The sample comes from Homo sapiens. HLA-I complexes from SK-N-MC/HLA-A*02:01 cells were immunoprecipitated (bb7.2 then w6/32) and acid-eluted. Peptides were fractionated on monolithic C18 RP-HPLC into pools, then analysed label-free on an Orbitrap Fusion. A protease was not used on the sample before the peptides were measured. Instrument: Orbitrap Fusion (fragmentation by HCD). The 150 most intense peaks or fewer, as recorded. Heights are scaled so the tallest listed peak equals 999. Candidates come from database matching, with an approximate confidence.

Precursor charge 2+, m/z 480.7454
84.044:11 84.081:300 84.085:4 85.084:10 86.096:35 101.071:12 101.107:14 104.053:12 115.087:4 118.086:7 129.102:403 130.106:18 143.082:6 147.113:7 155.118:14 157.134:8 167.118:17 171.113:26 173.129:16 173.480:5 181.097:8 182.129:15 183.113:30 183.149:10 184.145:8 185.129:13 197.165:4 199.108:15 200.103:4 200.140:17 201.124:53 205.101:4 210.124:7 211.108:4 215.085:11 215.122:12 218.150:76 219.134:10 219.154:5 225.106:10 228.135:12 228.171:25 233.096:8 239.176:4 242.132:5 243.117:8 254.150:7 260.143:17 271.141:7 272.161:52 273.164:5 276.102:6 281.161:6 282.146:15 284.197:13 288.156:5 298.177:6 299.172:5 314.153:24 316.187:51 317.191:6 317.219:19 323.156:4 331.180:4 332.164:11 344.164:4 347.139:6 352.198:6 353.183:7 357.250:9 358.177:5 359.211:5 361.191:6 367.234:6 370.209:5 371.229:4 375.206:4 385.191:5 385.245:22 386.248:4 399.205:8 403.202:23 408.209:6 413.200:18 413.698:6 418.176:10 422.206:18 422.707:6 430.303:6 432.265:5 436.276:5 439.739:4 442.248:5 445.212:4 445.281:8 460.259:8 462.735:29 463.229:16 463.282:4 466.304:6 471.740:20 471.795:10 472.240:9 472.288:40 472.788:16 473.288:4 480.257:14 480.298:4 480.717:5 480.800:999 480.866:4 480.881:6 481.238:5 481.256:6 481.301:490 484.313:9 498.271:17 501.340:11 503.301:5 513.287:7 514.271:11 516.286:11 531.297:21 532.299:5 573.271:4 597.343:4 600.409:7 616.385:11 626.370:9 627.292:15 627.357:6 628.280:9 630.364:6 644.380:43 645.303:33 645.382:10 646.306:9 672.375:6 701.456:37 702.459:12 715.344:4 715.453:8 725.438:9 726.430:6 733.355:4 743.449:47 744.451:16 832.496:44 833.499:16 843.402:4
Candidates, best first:
1. QVAAQM(ox)PTV	99%
Modifications: oxidation on M6; Molecular formula: C40H69N11O14S; Monoisotopic mass: 959.4746 Da; Bonds covered: 7 of 8; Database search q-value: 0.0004
Fragment matches: 84.044 = Q-NH3 immonium; 101.071 = a1; 104.053 = M immonium; 118.086 = y1; 200.140 = a2; 201.124 = y2-H2O; 210.124 = b2-H2O; 211.108 = b2-NH3; 219.134 = y2; 228.135 = b2; 281.161 = b3-H2O; 282.146 = b3-NH3; 298.177 = y3-H2O; 299.172 = b3; 316.187 = y3; 317.191 = y3 M+1; 352.198 = b4-H2O; 353.183 = b4-NH3; 370.209 = b4; 445.212 = y4-H2O; 471.740 = precursor-H2O++; 472.240 = precursor-H2O++ M+1; 498.271 = b5; 573.271 = y5-H2O; 627.292 = b6-H2O; 628.280 = b6-NH3; 645.303 = b6; 646.306 = b6 M+1; 715.344 = y7-H2O; 733.355 = y7; 843.402 = b8
Likely interfering peptide: KMTVAIVKA (2+), giving 218.150 = y2; 260.143 = b2; 317.219 = y3; 361.191 = b3; 430.303 = y4; 460.259 = b4; 501.340 = y5; 531.297 = b5; 600.409 = y6; 644.380 = b6; 701.456 = y7; 743.449 = b7; 832.496 = y8